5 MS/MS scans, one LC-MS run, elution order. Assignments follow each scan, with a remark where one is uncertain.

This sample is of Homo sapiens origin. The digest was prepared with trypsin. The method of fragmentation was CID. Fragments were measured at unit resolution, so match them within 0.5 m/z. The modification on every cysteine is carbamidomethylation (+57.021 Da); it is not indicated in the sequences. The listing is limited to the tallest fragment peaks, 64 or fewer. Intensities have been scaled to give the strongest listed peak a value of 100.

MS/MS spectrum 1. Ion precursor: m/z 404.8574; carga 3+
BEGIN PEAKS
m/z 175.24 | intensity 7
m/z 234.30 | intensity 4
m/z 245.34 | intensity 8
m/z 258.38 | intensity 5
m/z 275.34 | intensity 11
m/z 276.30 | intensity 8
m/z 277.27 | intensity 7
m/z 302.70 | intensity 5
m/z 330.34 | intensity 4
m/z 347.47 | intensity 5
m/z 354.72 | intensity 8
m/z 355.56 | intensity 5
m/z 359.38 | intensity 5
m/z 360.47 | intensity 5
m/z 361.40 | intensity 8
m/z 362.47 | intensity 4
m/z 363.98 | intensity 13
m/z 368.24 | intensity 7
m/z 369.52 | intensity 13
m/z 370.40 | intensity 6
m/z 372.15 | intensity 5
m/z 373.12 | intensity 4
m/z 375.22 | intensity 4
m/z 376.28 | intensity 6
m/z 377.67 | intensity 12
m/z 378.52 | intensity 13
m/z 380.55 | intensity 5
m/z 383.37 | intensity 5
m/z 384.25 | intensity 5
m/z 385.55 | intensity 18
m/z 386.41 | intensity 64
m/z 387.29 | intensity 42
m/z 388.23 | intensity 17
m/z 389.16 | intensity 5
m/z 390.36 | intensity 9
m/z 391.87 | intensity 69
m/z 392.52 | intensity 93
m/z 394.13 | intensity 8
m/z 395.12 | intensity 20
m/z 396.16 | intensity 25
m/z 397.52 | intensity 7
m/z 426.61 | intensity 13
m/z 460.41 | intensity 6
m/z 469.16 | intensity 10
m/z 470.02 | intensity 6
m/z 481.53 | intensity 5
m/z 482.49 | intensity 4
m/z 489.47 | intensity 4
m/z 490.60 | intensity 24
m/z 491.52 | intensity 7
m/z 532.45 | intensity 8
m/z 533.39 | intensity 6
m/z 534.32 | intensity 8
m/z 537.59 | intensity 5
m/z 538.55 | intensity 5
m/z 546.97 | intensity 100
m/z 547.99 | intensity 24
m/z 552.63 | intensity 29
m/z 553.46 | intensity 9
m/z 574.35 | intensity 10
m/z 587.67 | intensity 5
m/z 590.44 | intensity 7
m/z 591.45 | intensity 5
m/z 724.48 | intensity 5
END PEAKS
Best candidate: QM[+15.9949]NYSSLPEK (fairly confident)
Formula: C51H81N13O19S; Theoretical neutral mass: 1211.5492 Da; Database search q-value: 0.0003
Labelled peaks: 390.36 = b3

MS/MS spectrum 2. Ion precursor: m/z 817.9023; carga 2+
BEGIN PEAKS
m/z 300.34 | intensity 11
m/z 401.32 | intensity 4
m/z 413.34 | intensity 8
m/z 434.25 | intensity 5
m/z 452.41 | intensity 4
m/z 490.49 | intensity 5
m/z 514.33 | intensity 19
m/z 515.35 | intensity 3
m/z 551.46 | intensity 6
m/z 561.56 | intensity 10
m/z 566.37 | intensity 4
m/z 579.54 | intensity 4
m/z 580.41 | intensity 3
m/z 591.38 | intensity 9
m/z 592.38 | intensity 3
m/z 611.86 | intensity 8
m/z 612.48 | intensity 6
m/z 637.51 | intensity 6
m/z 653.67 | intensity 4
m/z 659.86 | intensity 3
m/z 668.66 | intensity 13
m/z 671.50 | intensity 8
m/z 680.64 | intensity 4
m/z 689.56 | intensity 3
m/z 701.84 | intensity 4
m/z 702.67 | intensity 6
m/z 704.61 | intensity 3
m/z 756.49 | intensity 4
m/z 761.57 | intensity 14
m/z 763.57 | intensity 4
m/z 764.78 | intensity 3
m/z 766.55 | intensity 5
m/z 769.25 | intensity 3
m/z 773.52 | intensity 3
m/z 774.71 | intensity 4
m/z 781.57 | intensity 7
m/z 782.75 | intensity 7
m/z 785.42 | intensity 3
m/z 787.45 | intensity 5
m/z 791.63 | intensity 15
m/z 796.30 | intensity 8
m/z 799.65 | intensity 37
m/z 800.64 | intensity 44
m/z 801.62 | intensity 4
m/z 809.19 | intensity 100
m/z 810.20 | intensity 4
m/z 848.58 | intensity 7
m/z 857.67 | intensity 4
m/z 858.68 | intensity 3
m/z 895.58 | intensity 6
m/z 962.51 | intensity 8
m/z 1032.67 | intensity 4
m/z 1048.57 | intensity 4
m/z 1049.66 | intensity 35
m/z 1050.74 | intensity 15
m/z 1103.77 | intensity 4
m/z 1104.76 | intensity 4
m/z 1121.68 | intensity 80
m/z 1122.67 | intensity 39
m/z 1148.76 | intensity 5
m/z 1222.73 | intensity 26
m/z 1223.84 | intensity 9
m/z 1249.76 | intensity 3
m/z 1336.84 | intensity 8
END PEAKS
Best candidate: QGLSTVSNSGLTAEDR (confident)
Formula: C65H111N21O28; Theoretical neutral mass: 1633.7907 Da; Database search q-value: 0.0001
Labelled peaks: 401.32 = y3-H2O; 490.49 = y4; 591.38 = y5; 592.38 = y5 isotope; 704.61 = y6; 761.57 = y7; 787.45 = b8; 809.19 = precursor-H2O 2+; 848.58 = y8; 962.51 = y9; 1032.67 = y10-NH3; 1049.66 = y10; 1050.74 = y10 isotope; 1148.76 = y11; 1249.76 = y12; 1336.84 = y13

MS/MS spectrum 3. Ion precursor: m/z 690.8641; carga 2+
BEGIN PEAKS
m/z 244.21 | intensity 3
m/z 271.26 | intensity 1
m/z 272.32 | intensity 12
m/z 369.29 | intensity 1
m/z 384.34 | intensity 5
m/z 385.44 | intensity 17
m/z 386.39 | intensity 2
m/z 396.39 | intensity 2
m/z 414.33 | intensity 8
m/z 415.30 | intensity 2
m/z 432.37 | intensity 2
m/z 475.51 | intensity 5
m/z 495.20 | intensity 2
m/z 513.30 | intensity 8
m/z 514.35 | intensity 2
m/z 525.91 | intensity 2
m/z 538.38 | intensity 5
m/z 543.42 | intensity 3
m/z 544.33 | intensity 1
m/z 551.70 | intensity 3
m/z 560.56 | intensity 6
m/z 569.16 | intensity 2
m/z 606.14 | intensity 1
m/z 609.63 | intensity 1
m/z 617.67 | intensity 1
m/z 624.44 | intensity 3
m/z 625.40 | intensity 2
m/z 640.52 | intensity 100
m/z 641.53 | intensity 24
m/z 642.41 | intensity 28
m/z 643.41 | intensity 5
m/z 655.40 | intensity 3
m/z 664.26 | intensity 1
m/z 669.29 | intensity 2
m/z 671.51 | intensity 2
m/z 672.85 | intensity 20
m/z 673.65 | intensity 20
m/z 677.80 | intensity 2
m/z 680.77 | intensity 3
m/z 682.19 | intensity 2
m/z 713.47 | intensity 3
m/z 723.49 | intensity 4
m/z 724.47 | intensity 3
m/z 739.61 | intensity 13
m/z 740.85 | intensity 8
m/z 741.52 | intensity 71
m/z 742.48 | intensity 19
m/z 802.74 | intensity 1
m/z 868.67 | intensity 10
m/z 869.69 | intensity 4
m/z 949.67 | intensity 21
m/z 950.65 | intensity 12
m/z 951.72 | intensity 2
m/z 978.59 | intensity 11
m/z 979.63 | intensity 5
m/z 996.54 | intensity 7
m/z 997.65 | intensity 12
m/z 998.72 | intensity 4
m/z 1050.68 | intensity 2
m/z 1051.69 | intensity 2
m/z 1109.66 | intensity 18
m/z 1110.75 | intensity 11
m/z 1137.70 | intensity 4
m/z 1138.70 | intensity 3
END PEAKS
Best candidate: AEPSGAETRPPIR (fairly confident)
Formula: C58H97N19O20; Theoretical neutral mass: 1379.7157 Da; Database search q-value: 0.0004
Labelled peaks: 385.44 = y3 or b4; 414.33 = a5; 513.30 = b6; 514.35 = b6 isotope; 624.44 = b7-H2O; 642.41 = b7; 643.41 = b7 isotope; 682.19 = precursor-H2O 2+; 739.61 = y6; 868.67 = y7; 869.69 = y7 isotope; 978.59 = b10-H2O or y9-H2O; 996.54 = b10

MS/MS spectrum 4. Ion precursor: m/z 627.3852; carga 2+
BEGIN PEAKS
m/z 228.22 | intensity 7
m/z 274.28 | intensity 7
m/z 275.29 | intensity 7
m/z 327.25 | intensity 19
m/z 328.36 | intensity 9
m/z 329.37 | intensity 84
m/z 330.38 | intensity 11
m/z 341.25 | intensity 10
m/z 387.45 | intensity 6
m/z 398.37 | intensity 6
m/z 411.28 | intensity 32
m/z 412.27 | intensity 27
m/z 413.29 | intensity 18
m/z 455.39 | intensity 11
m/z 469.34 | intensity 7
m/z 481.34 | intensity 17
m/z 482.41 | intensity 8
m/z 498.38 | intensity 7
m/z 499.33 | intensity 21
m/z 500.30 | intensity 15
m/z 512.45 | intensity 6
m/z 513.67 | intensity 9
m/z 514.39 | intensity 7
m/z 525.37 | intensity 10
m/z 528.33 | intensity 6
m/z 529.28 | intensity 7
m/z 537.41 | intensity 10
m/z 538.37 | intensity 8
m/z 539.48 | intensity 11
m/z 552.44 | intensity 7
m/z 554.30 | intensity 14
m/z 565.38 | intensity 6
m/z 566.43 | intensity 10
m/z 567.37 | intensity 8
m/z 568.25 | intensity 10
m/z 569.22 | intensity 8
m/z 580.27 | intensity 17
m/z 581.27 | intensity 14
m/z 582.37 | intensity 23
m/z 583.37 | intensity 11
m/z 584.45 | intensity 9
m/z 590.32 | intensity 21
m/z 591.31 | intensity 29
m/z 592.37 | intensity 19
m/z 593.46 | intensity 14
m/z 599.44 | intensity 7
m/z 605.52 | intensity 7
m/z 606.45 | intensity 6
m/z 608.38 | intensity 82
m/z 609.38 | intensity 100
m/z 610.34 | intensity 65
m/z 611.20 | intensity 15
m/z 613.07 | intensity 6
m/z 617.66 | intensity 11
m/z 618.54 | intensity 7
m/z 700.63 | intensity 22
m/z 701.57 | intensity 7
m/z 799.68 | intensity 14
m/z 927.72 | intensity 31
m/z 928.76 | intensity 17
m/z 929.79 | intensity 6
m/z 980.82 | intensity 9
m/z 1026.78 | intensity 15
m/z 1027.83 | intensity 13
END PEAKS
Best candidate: LGRKVPESLVR (fairly confident)
Formula: C55H100N18O15; Theoretical neutral mass: 1252.7616 Da; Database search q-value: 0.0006
Labelled peaks: 274.28 = y2; 327.25 = b3; 387.45 = y3; 455.39 = b4; 537.41 = b5-NH3; 700.63 = y6; 701.57 = y6 isotope; 799.68 = y7; 927.72 = y8; 928.76 = y8 isotope; 980.82 = b9

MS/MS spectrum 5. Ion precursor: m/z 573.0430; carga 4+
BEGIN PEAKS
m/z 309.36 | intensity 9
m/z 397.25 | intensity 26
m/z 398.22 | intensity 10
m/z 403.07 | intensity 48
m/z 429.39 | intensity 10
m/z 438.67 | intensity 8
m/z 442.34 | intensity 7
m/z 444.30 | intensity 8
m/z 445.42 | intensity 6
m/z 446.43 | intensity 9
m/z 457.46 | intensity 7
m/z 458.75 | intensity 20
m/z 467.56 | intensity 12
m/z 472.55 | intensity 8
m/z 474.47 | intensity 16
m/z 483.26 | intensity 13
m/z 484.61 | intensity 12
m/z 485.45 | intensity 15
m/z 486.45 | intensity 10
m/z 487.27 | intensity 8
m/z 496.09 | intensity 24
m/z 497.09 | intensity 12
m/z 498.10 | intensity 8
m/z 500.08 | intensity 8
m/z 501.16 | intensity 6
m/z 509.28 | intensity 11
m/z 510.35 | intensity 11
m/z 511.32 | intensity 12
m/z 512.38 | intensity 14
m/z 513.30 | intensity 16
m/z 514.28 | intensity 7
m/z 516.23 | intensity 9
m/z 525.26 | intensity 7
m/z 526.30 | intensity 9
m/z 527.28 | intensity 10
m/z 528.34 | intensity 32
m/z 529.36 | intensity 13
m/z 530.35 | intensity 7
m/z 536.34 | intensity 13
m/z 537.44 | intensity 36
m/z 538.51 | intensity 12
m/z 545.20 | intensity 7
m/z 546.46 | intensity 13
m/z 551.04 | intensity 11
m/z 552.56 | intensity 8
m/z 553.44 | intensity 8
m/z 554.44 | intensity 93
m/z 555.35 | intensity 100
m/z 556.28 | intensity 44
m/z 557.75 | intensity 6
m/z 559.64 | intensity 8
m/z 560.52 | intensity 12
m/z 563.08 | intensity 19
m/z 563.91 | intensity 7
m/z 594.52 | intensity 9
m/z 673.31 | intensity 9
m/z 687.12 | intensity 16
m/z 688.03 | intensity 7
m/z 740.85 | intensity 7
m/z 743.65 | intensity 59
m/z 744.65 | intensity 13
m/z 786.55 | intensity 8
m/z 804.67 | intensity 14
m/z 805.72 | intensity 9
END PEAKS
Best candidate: MSETVPAASASAGVAAMEKLPTK[+42.0106] (doubtful); alternatively [+42.0106]-MSETVPAASASAGVAAMEKLPTK (doubtful); alternatively MSETVPAASASAGVAAMEK[+42.0106]LPTK (doubtful)
Positional isomers that this scan does not fully resolve.
Labelled peaks for the first candidate: no ion series assigned